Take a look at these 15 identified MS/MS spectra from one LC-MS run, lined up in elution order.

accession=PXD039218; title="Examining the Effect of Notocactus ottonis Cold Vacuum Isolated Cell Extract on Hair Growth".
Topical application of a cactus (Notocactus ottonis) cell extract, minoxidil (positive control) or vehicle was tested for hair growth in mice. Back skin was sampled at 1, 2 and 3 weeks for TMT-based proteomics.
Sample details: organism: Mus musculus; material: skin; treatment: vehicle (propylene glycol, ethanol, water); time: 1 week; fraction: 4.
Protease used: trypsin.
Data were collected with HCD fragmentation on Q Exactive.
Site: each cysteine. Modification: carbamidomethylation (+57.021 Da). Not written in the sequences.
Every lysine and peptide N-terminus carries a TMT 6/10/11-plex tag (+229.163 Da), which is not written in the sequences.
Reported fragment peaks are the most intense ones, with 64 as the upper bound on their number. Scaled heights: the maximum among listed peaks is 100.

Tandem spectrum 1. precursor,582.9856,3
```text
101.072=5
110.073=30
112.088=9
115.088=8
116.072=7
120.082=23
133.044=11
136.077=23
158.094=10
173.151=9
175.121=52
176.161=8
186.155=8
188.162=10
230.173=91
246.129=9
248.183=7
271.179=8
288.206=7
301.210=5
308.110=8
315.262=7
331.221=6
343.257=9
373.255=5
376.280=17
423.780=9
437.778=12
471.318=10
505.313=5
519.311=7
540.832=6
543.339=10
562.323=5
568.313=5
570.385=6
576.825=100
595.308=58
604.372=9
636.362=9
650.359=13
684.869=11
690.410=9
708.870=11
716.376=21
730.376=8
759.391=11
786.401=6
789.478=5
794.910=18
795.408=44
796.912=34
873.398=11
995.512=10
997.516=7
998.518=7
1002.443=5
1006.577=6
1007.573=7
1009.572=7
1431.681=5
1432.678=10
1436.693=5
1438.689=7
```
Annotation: [(175.121, "y1"), (288.206, "y2"), (595.308, "y4"), (873.398, "y6"), (1002.443, "y7"), (708.870, "y9(2+)"), (331.221, "b1"), (373.255, "b3(2+)"), (437.778, "b4(2+)"), (519.311, "b5(2+)"), (576.825, "b6(2+)"), (650.359, "b7(2+)"), (730.376, "b8(2+)"), (158.094, "y1-NH3"), (271.179, "y2-NH3"), (568.313, "b6-NH3(2+)"), (112.088, "imm(R-NH3)"), (120.082, "imm(F)"), (133.044, "imm(C(cam))"), (136.077, "imm(Y)"), (230.173, "tag ion")]
Best hit: TGKEYDFCIR (secure)
Molecular formula: C72[13C]8H125N17[15N]2O22S; Precursor mass error: +9.9 ppm; Bonds covered: 8 of 9

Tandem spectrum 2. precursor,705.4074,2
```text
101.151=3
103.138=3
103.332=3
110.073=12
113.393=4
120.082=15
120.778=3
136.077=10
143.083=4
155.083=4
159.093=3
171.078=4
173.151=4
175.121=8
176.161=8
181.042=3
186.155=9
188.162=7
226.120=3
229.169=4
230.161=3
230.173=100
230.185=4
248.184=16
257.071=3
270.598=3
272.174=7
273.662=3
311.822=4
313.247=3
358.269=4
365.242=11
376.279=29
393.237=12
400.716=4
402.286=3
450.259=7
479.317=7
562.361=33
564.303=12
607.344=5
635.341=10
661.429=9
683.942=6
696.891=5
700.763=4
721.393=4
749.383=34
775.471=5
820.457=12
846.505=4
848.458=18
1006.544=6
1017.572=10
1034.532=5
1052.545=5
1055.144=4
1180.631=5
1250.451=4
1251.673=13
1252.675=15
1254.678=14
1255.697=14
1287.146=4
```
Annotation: [(376.279, "y1"), (562.361, "y2"), (661.429, "y3"), (775.471, "y4"), (846.505, "y5"), (1017.572, "y7"), (393.237, "b1"), (450.259, "b2"), (564.303, "b3"), (635.341, "b4"), (749.383, "b5"), (848.458, "b6"), (1034.532, "b7"), (358.269, "y1-H2O"), (365.242, "a1"), (607.344, "a4"), (721.393, "a5"), (820.457, "a6"), (1006.544, "a7"), (696.891, "precursor-NH3(2+)"), (136.077, "imm(Y)"), (159.093, "imm(W)"), (230.173, "tag ion")]
Best hit: YGNANVWK (secure)
Molecular formula: C60[13C]8H102N14[15N]2O16; Precursor mass error: +9.5 ppm; Bonds covered: 7 of 7

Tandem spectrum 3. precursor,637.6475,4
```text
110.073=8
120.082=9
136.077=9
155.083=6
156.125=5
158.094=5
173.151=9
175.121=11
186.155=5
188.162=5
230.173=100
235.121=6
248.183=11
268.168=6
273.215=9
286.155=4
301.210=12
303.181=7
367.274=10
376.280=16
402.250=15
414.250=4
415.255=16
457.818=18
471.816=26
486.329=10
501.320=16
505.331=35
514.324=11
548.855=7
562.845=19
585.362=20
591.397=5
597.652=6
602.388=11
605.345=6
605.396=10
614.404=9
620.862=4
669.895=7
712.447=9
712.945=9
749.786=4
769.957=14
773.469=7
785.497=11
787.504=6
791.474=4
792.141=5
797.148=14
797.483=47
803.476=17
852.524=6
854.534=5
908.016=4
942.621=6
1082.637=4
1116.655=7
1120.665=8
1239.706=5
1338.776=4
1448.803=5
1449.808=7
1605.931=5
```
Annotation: [(376.280, "y1"), (367.274, "y2(2+)"), (505.331, "y4(2+)"), (562.845, "y5(2+)"), (1239.706, "y6"), (1338.776, "y7"), (669.895, "y7(2+)"), (1605.931, "y10"), (803.476, "y10(2+)"), (749.786, "y14(3+)"), (301.210, "b1"), (415.255, "b2"), (514.324, "b3"), (585.362, "b4"), (942.621, "b5"), (471.816, "b5(2+)"), (548.855, "b7(2+)"), (605.396, "b8(2+)"), (712.447, "b10(2+)"), (769.957, "b11(2+)"), (908.016, "b13(2+)"), (273.215, "a1"), (486.329, "a3"), (268.168, "int PGL"), (120.082, "imm(F)"), (230.173, "tag ion"), (712.945, "b10(2+) isotope")]
Best hit: ANVAKPGLVDDFEKK (secure)
Molecular formula: C105[13C]16H199N23[15N]4O31; Precursor mass error: +14.3 ppm; Bonds covered: 12 of 14

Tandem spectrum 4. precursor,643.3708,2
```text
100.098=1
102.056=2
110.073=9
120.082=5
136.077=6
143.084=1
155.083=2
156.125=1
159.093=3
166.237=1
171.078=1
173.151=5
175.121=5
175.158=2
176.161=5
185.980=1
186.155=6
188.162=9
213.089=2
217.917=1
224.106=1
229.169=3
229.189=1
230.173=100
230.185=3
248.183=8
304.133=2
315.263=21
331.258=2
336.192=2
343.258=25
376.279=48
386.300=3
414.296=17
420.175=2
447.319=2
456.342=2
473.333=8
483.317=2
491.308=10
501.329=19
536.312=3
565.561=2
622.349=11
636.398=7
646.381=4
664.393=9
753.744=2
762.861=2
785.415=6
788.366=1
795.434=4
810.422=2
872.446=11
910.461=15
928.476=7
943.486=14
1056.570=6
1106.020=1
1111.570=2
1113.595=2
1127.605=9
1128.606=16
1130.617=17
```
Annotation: [(376.279, "y1"), (491.308, "y2"), (622.349, "y3"), (785.415, "y4"), (872.446, "y5"), (943.486, "y6"), (343.258, "b1"), (414.296, "b2"), (501.329, "b3"), (664.393, "b4"), (795.434, "b5"), (910.461, "b6"), (483.317, "b3-H2O"), (646.381, "b4-H2O"), (315.263, "a1"), (386.300, "a2"), (473.333, "a3"), (636.398, "a4"), (136.077, "imm(Y)"), (230.173, "tag ion")]
Best hit: LASYMDK (secure)
Molecular formula: C52[13C]8H98N10[15N]2O16S; Precursor mass error: +9.1 ppm; Bonds covered: 6 of 6

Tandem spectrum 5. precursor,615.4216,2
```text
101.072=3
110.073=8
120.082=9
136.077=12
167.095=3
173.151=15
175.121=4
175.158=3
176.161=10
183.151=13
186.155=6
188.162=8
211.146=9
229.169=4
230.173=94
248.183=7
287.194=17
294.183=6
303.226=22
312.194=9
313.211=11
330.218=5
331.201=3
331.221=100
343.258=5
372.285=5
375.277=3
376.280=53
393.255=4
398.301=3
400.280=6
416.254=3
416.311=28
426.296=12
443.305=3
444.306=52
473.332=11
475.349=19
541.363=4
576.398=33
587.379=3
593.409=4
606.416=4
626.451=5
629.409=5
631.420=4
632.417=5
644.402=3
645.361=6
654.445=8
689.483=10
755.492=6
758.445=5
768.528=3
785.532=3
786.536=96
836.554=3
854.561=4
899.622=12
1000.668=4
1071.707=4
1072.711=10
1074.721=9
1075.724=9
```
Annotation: [(376.280, "y1"), (475.349, "y2"), (576.398, "y3"), (689.483, "y4"), (786.536, "y5"), (899.622, "y6"), (331.221, "b1"), (444.306, "b2"), (541.363, "b3"), (654.445, "b4"), (755.492, "b5"), (854.561, "b6"), (768.528, "y5-H2O"), (426.296, "b2-H2O"), (836.554, "b6-H2O"), (303.226, "a1"), (416.311, "a2"), (626.451, "a4"), (606.416, "precursor-H2O(2+)"), (183.151, "int IP-CO"), (211.146, "int IP"), (294.183, "int PIT-H2O"), (312.194, "int PIT"), (230.173, "tag ion")]
Best hit: TIPITVK (secure)
Molecular formula: C52[13C]8H106N10[15N]2O14; Precursor mass error: +10.2 ppm; Bonds covered: 6 of 6

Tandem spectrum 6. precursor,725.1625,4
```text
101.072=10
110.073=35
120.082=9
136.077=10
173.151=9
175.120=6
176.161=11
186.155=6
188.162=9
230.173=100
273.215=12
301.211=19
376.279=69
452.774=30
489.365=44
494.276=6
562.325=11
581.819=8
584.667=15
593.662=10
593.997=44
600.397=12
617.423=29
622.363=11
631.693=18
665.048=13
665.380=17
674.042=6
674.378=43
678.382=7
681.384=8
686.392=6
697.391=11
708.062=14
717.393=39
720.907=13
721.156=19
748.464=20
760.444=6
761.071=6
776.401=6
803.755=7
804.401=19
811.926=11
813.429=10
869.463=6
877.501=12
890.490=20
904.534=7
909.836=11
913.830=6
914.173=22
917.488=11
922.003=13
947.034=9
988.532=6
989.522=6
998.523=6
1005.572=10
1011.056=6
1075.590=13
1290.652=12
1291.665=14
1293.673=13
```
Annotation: [(376.279, "y1"), (489.365, "y2"), (617.423, "y3"), (748.464, "y4"), (877.501, "y5"), (1005.572, "y6"), (301.211, "b1"), (904.534, "b4"), (452.774, "b4(2+)"), (581.819, "b6(2+)"), (760.444, "b7(2+)"), (890.490, "b9(2+)"), (593.997, "b9(3+)"), (947.034, "b10(2+)"), (631.693, "b10(3+)"), (1011.056, "b11(2+)"), (674.378, "b11(3+)"), (1075.590, "b12(2+)"), (717.393, "b12(3+)"), (761.071, "b13(3+)"), (803.755, "b14(3+)"), (600.397, "y3-NH3"), (988.532, "y6-NH3"), (494.276, "y6-H2O(2+)"), (273.215, "a1"), (720.907, "precursor-NH3(4+)"), (101.072, "imm(Q)"), (230.173, "tag ion"), (721.156, "precursor-NH3(4+) isotope")]
Best hit: AMKDEEKMELQEMQLK (secure)
Molecular formula: C114[13C]16H221N25[15N]4O37S3; Precursor mass error: +11.2 ppm; Bonds covered: 11 of 15

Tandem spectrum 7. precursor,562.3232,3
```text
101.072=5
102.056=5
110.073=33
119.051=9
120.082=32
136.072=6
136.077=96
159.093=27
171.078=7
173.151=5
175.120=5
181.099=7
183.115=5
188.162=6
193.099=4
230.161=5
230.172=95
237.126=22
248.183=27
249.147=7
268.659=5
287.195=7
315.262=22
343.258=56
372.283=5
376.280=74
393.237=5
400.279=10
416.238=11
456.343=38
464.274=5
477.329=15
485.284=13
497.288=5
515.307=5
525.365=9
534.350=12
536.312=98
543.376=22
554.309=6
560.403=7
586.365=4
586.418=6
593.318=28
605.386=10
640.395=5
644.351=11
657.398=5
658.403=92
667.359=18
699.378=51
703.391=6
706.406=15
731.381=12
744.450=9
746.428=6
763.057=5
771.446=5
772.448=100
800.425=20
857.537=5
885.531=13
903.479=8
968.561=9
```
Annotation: [(376.280, "y1"), (536.312, "y2"), (268.659, "y2(2+)"), (699.378, "y3"), (800.425, "y4"), (343.258, "b1"), (456.343, "b2"), (543.376, "b3"), (658.403, "b4"), (772.448, "b5"), (885.531, "b6"), (525.365, "b3-H2O"), (640.395, "b4-H2O"), (315.262, "a1"), (744.450, "a5"), (857.537, "a6"), (136.077, "imm(Y)"), (230.172, "tag ion")]
Best hit: IISDNLTYCK (secure)
Molecular formula: C69[13C]8H127N15[15N]2O22S; Precursor mass error: +12.2 ppm; Bonds covered: 9 of 9

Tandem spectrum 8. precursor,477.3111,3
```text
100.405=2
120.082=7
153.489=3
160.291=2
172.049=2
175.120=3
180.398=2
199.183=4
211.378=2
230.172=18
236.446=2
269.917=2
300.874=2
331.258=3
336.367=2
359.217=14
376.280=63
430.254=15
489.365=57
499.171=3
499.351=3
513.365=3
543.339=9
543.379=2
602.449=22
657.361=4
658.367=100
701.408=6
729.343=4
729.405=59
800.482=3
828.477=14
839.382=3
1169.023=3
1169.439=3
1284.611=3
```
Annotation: [(376.280, "y1"), (489.365, "y2"), (602.449, "y3"), (359.217, "b1"), (430.254, "b2"), (543.339, "b3"), (658.367, "b4"), (729.405, "b5"), (828.477, "b6"), (701.408, "a5"), (800.482, "a6"), (230.172, "tag ion")]
Best hit: EALDAVLIK (secure)
Molecular formula: C60[13C]8H118N12[15N]2O18; Precursor mass error: +11.0 ppm; Bonds covered: 8 of 8

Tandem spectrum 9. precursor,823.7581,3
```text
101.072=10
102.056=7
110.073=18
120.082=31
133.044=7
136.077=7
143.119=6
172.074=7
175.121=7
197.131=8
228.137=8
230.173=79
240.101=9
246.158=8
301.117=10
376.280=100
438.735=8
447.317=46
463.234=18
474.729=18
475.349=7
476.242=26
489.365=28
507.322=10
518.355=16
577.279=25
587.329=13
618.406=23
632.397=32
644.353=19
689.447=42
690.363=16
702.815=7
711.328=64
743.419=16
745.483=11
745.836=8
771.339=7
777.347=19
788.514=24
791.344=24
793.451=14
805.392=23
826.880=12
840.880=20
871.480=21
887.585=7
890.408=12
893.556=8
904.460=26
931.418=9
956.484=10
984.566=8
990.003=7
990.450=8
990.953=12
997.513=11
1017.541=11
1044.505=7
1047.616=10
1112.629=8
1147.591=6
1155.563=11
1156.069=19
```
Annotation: [(376.280, "y1"), (507.322, "y2"), (793.451, "y5"), (587.329, "b3"), (644.353, "b4"), (743.419, "b5"), (871.480, "b6"), (984.566, "b7"), (1112.629, "b8"), (904.460, "y13-H2O(2+)"), (101.072, "imm(Q)"), (102.056, "imm(E)"), (120.082, "imm(F)"), (133.044, "imm(C(cam))"), (230.173, "tag ion")]
Best hit: ELDGVQLQFCEQGTQMK (probable)
Molecular formula: C100[13C]8H175N25[15N]2O34S2; Precursor mass error: +3.2 ppm; Bonds covered: 9 of 16
Likely interfering peptide: MDNSRDLNMDCVVAEIK (3+), giving b2 476.242, y2 489.365, y3 618.406, y4 689.447, y5 788.514, y6 887.585, y7 1047.616

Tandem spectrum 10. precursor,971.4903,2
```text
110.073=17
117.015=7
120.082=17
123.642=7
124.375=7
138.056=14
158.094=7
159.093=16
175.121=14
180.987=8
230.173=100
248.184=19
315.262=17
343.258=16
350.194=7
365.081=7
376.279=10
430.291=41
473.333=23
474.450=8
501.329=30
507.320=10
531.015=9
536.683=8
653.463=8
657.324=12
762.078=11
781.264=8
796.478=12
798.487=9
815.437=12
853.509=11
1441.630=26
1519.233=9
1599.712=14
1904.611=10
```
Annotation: [(175.121, "y1"), (1599.712, "y14"), (343.258, "b1"), (430.291, "b2"), (501.329, "b3"), (815.437, "b6"), (158.094, "y1-NH3"), (315.262, "a1"), (473.333, "a3"), (120.082, "imm(F)"), (159.093, "imm(W)"), (230.173, "tag ion")]
Best hit: LSAPGCWLACTSFSR (probable)
Molecular formula: C82[13C]4H133N22[15N]O24S2; Precursor mass error: +11.4 ppm; Bonds covered: 5 of 14

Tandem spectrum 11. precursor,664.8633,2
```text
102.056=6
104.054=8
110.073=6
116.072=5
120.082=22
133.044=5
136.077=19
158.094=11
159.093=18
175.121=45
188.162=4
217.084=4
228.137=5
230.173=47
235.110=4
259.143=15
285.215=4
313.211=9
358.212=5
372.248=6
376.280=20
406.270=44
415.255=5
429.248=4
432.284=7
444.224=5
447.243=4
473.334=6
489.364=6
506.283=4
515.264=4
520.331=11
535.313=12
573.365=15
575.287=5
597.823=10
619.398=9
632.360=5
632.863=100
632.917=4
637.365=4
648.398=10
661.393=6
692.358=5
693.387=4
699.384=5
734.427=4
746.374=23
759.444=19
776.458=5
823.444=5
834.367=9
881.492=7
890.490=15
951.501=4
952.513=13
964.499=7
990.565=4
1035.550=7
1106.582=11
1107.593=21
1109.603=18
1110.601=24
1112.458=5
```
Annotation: [(175.121, "y1"), (506.283, "y4"), (692.358, "y5"), (952.513, "y7"), (637.365, "b3"), (823.444, "b4"), (158.094, "y1-NH3"), (259.143, "y2-NH3"), (358.212, "y3-NH3"), (573.365, "b3-CH4SO"), (759.444, "b4-CH4SO"), (890.490, "b5-CH4SO"), (1035.550, "b6-H2O"), (632.863, "precursor-CH4SO(2+)"), (447.243, "int FLW"), (104.054, "imm(M)"), (120.082, "imm(F)"), (159.093, "imm(W)"), (230.173, "tag ion")]
Best hit: M[Oxidation]FLWMVTR (probable)
Molecular formula: C59[13C]4H98N13[15N]O13S2; Precursor mass error: +10.3 ppm; Bonds covered: 4 of 7

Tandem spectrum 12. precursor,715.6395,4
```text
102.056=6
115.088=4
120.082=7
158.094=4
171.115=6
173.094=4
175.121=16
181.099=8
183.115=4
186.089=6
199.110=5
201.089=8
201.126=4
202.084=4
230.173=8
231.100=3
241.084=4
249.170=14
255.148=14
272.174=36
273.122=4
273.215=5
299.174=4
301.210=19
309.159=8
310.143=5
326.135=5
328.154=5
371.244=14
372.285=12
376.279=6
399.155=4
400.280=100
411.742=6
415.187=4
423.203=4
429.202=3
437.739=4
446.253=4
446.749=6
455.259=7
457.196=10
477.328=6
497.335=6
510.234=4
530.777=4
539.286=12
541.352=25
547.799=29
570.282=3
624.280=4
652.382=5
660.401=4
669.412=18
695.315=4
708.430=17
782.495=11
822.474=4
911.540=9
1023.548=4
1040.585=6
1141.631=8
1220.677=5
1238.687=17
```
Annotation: [(175.121, "y1"), (272.174, "y2"), (371.244, "y3"), (541.352, "y5"), (669.412, "y6"), (782.495, "y7"), (911.540, "y8"), (1040.585, "y9"), (1141.631, "y10"), (1238.687, "y11"), (301.210, "b1"), (400.280, "b2"), (497.335, "b3"), (708.430, "b5"), (822.474, "b6"), (1023.548, "b8"), (158.094, "y1-NH3"), (255.148, "y2-NH3"), (652.382, "y6-NH3"), (1220.677, "y11-H2O"), (273.215, "a1"), (372.285, "a2"), (171.115, "int GL"), (173.094, "int AE-CO"), (181.099, "int PT-H2O"), (186.089, "int NA"), (199.110, "int PT"), (201.089, "int AE"), (202.084, "int NS"), (231.100, "int TE"), (273.122, "int SNA"), (299.174, "int LQG"), (309.159, "int PPN"), (310.143, "int PTE-H2O"), (328.154, "int PTE"), (415.187, "int AEVD"), (423.203, "int PPNN"), (457.196, "int PTEE"), (510.234, "int PPNNS"), (570.282, "int PTEEL"), (624.280, "int PPNNSN"), (102.056, "imm(E)"), (230.173, "tag ion")]
Best hit: AVPPNNSNAAEVDLPTEELQGLVPR (secure)
Molecular formula: C121[13C]4H204N33[15N]O42; Precursor mass error: +10.9 ppm; Bonds covered: 16 of 24

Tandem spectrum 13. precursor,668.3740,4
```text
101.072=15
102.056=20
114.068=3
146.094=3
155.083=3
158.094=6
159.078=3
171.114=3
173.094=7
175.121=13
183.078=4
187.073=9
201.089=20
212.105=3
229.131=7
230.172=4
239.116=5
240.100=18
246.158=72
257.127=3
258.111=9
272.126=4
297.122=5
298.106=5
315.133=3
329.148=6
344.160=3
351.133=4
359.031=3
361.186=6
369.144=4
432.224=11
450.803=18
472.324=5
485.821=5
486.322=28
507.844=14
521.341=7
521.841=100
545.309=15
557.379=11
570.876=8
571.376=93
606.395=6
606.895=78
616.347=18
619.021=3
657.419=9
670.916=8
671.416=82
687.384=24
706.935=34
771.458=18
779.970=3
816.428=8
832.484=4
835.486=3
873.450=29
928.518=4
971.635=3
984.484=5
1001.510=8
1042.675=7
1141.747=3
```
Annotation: [(175.121, "y1"), (246.158, "y2"), (361.186, "y3"), (432.224, "y4"), (545.309, "y5"), (616.347, "y6"), (687.384, "y7"), (816.428, "y8"), (873.450, "y9"), (1001.510, "y10"), (450.803, "b4(2+)"), (971.635, "b5"), (486.322, "b5(2+)"), (1042.675, "b6"), (521.841, "b6(2+)"), (1141.747, "b7"), (571.376, "b7(2+)"), (606.895, "b8(2+)"), (671.416, "b9(2+)"), (706.935, "b10(2+)"), (771.458, "b11(2+)"), (835.486, "b12(2+)"), (158.094, "y1-NH3"), (229.131, "y2-NH3"), (344.160, "y3-NH3"), (984.484, "y10-NH3"), (159.078, "int GE-CO"), (171.114, "int AV"), (173.094, "int EA-CO"), (183.078, "int EA-H2O"), (187.073, "int GE"), (201.089, "int EA"), (240.100, "int EQ-H2O"), (257.127, "int QQ"), (258.111, "int EQ"), (272.126, "int EAA"), (297.122, "int QGE-H2O"), (315.133, "int QGE"), (329.148, "int AEQ"), (101.072, "imm(Q)"), (102.056, "imm(E)"), (230.172, "tag ion")]
Best hit: AKLEAAVAEAEQQGEAALADAR (secure)
Molecular formula: C108[13C]8H194N30[15N]2O39; Precursor mass error: +10.4 ppm; Bonds covered: 18 of 21

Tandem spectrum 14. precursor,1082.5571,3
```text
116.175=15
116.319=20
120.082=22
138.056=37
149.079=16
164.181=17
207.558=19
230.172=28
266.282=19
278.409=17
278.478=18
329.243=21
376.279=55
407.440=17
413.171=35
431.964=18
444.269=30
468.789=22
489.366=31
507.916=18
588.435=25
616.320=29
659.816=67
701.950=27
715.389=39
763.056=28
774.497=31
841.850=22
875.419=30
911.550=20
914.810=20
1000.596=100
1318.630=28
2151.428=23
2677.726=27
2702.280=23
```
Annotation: [(376.279, "y1"), (489.366, "y2"), (588.435, "y3"), (774.497, "y5"), (1000.596, "y7"), (329.243, "b1"), (444.269, "b2"), (616.320, "b4"), (715.389, "b5"), (875.419, "b6"), (1318.630, "b10"), (413.171, "int PEGE"), (120.082, "imm(F)"), (230.172, "tag ion")]
Best hit: VDGDVCSLNEFSITGSTYAPEGEVLK (probable)
Molecular formula: C136[13C]8H227N31[15N]2O49S; Precursor mass error: +8.6 ppm; Bonds covered: 11 of 25

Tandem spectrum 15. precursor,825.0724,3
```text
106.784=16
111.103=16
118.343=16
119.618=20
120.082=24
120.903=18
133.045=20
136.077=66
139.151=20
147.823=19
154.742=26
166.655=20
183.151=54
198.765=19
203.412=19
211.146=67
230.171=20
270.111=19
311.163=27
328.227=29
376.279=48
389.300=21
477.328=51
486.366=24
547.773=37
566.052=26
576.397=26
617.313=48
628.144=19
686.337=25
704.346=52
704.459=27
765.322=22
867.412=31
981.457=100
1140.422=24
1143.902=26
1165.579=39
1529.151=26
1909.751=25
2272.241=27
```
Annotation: [(328.227, "y3"), (617.313, "b5"), (704.346, "b6"), (867.412, "b7"), (981.457, "b8"), (1165.579, "b10"), (686.337, "b6-H2O"), (270.111, "int GDP"), (120.082, "imm(F)"), (133.045, "imm(C(cam))"), (136.077, "imm(Y)"), (230.171, "tag ion")]
Best hit: GGTGDSYNLAIESACTFGDPIV (probable)
Molecular formula: C104[13C]4H166N25[15N]O38S; Precursor mass error: +11.0 ppm; Bonds covered: 6 of 21